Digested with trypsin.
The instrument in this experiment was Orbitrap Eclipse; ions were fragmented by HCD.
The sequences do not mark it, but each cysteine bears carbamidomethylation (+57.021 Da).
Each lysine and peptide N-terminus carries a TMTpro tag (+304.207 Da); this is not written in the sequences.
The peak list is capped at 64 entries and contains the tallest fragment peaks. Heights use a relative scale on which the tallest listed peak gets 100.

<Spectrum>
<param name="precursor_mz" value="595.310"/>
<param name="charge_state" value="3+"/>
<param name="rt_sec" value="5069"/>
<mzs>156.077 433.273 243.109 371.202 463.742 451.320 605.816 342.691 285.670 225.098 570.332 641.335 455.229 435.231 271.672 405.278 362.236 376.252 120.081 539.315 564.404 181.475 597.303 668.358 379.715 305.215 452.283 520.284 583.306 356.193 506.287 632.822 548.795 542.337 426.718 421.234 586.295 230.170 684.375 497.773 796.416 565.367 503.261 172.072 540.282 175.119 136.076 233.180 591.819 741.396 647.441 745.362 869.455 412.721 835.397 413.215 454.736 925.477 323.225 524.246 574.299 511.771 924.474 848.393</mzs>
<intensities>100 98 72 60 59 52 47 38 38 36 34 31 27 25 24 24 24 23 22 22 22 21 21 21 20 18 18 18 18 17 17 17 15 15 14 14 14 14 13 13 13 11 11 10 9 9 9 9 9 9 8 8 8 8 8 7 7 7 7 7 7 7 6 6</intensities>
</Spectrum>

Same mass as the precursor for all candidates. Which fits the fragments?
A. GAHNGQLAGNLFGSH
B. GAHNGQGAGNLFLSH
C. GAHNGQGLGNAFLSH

Option C, GAHNGQGLGNAFLSH. Number of matched b and y ions: 12 for A, 16 for B and 21 for C.

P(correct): 0.99
Fragment assignments:
m/z 156.077: y_1
m/z 433.273: b_2
m/z 243.109: y_2
m/z 371.202: b_5^2
m/z 463.742: b_7^2
m/z 605.816: b_10^2
m/z 342.691: b_4^2
m/z 285.670: b_3^2
m/z 225.098: y_2-H2O
m/z 570.332: b_3
m/z 641.335: b_11^2
m/z 455.229: b_7-NH3^2
m/z 435.231: b_6^2
m/z 405.278: a_2
m/z 362.236: b_1
m/z 120.081: Imm-F
m/z 597.303: b_10-NH3^2
m/z 305.215: cleaved tag
m/z 520.284: b_8^2
m/z 356.193: y_3
m/z 632.822: b_11-NH3^2
m/z 548.795: b_9^2
m/z 542.337: a_3
m/z 426.718: b_6-NH3^2
m/z 684.375: b_4
m/z 503.261: y_4
m/z 172.072: int NG
m/z 540.282: b_9-NH3^2
m/z 741.396: b_5
m/z 745.362: y_7
m/z 869.455: b_6
m/z 454.736: b_7-H2O^2
m/z 574.299: y_5
m/z 511.771: b_8-NH3^2